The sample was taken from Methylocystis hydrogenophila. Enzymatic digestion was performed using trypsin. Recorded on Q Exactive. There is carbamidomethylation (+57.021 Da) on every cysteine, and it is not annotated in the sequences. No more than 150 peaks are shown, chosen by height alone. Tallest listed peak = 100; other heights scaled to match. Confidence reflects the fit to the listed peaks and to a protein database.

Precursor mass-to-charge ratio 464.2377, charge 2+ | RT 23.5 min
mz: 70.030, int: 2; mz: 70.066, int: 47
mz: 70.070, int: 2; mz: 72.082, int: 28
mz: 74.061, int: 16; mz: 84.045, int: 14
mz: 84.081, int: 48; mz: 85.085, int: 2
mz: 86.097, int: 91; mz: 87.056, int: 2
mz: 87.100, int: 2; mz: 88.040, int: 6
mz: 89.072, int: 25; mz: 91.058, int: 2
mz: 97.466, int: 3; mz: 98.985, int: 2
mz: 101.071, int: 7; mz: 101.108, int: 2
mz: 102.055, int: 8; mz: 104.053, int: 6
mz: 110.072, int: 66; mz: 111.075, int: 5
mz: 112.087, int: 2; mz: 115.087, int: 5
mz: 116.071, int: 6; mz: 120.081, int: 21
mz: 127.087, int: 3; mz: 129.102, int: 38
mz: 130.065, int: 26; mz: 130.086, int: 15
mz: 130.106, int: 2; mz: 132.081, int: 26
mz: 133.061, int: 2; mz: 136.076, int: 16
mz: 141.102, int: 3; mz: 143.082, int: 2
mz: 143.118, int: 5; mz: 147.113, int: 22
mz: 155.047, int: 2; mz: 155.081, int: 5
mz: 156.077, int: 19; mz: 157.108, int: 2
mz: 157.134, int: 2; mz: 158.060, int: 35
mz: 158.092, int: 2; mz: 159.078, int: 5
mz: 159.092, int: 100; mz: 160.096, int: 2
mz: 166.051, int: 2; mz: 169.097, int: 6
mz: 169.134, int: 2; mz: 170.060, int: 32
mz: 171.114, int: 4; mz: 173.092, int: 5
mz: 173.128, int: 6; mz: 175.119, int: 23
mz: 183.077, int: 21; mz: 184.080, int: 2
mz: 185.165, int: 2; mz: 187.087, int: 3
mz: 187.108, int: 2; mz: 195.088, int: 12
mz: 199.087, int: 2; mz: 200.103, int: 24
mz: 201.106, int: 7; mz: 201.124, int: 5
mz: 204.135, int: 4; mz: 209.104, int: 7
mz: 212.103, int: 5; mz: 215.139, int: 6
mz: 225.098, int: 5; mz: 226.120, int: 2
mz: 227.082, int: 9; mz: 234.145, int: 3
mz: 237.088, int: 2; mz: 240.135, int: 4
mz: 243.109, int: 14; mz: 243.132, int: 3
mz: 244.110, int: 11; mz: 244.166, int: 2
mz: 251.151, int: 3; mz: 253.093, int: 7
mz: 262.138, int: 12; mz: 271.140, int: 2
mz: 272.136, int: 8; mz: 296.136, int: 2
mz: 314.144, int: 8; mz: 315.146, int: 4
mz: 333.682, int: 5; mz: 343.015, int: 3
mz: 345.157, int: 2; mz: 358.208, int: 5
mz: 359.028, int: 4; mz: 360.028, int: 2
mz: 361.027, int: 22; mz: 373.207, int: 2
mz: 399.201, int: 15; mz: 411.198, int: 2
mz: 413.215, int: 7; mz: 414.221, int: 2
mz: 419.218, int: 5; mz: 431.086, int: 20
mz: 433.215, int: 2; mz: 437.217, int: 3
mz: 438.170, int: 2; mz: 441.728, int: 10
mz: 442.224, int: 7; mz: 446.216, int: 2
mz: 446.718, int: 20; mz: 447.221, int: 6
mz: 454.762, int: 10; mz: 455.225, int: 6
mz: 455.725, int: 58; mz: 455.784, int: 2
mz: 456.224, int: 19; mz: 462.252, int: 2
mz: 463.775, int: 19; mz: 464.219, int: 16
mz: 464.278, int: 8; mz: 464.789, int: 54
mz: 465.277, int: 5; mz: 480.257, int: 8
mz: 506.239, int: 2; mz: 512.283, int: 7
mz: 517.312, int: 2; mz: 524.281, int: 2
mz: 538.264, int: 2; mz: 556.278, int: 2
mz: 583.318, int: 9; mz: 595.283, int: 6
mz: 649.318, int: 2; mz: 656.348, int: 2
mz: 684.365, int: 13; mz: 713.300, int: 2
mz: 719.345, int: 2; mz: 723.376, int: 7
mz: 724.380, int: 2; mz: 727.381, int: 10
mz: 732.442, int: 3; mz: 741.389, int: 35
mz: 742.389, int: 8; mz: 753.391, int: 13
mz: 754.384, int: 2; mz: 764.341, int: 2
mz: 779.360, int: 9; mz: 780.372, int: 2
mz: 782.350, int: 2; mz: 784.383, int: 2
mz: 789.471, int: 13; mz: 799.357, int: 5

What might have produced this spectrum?
WGTALHDK
Match probability: 0.99
Close rivals: none found

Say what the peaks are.
imm T 74.06
imm K-17 84.08
imm K-17 M+1 85.09
imm L/I 86.10
imm L/I M+1 87.10
imm D 88.04
imm K 101.11
imm H 110.07
imm H M+1 111.08
y1-18 129.10
y1-17 130.09
y1-18 M+1 130.11
y1 147.11
imm W 159.09
imm W M+1 160.10
y2 262.14
y6-18(2+) 333.68
b3 345.16
y3 399.20
internal-ALHD 437.22
precursor-18(2+) 455.23
precursor-17(2+) 455.73
precursor-17(2+) M+1 456.22
y4 512.28
y5 583.32
y6 684.37
y7-18 723.38
y7-18 M+1 724.38
y7 741.39
y7 M+1 742.39